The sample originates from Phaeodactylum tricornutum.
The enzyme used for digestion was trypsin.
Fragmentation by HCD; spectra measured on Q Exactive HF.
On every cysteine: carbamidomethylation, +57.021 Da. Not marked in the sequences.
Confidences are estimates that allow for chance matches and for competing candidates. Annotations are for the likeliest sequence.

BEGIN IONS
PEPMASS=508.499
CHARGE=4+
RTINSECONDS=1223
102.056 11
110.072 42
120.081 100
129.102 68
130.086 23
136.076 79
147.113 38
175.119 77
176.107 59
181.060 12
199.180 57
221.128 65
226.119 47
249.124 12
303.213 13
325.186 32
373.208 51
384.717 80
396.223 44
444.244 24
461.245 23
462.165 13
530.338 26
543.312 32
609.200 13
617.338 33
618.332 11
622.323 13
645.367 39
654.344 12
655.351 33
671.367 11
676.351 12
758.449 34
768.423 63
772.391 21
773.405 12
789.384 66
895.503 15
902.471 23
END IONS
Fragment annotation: 175.119 y1+ +R, 303.213 y2+ +K, 530.338 y4+ +IN, 645.367 y5+ +D, 758.449 y6+ +L, 895.503 y7+ +H, 655.351 y11++, 462.165 b4+, 609.200 b5+ +M[Oxidation], 618.332 y10-NH3++, 102.056 E immonium, 110.072 H immonium
Hits:
#1 NM[Oxidation]AEM[Oxidation]IGQTQHLDINKR [0.99]
Modified residues: oxidation on M2 and oxidation on M5; Theoretical neutral mass: 2029.9673 Da; Backbone bonds with an ion: 9 of 16; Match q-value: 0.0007; Species: Phaeodactylum tricornutum; Observed mass: 2029.967 Da
Further peaks fit a co-eluting peptide: FTPQVAPEK (2+), giving 147.113 y1+, 249.124 b2+, 373.208 y3+, 444.244 y4+, 543.312 y5+, 671.367 y6+, 768.423 y7+